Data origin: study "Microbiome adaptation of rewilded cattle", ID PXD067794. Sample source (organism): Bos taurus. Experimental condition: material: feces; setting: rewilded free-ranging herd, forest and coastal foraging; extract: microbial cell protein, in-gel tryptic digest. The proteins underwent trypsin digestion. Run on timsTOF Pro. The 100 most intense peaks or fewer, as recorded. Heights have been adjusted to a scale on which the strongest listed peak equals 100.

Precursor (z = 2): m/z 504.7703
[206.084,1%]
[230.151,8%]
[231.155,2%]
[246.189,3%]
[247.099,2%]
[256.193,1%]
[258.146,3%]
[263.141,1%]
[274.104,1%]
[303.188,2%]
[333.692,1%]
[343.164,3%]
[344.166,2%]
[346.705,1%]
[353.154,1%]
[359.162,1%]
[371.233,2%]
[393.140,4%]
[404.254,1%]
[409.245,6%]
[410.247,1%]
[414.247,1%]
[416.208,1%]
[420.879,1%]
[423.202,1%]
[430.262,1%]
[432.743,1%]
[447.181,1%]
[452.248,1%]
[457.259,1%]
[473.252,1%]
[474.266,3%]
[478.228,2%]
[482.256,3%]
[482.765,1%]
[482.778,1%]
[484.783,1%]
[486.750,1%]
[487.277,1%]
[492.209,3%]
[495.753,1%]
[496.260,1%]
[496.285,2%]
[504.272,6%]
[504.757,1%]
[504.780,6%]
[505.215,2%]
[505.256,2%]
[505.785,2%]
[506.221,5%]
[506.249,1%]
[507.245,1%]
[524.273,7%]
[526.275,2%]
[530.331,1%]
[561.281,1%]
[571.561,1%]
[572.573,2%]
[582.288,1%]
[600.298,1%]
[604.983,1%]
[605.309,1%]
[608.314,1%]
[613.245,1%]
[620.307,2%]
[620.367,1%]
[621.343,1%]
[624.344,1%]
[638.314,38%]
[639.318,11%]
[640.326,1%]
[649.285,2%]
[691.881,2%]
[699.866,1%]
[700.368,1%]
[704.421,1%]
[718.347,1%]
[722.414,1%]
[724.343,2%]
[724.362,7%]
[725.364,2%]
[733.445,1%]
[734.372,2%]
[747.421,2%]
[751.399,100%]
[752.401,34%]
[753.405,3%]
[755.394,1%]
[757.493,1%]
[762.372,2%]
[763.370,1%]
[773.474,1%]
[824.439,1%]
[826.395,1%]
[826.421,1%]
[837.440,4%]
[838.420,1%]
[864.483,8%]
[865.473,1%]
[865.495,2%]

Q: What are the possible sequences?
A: [Carbamidomethyl]-SLINDYVK, probability 85%; alternatively other, probability 15%

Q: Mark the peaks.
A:
- y_6, 751.399
- y_5, 638.314
- y_6 isotope, 752.401
- y_5 isotope, 639.318
- a_2, 230.151
- y_7, 864.483
- y_4, 524.273
- y_3, 409.245
- int. INDY, 506.221
- int. NDY, 393.140
- int. IND, 343.164
- b_2, 258.146
- y_6 2nd isotope, 753.405
- int. NDYV, 492.209
- a_2 isotope, 231.155
- b_3, 371.233
- y_5-H2O, 620.307
- int. IND isotope, 344.166
- y_6-NH3, 734.372
- y_7(2+), 432.743
- int. YV, 263.141
- y_5 2nd isotope, 640.326
- y_4-NH3, 507.245
- prec-NH3(2+), 496.260
- b_5, 600.298
- y_3 isotope, 410.247
- b_5-H2O, 582.288

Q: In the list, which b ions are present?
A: b2, b3 and b5.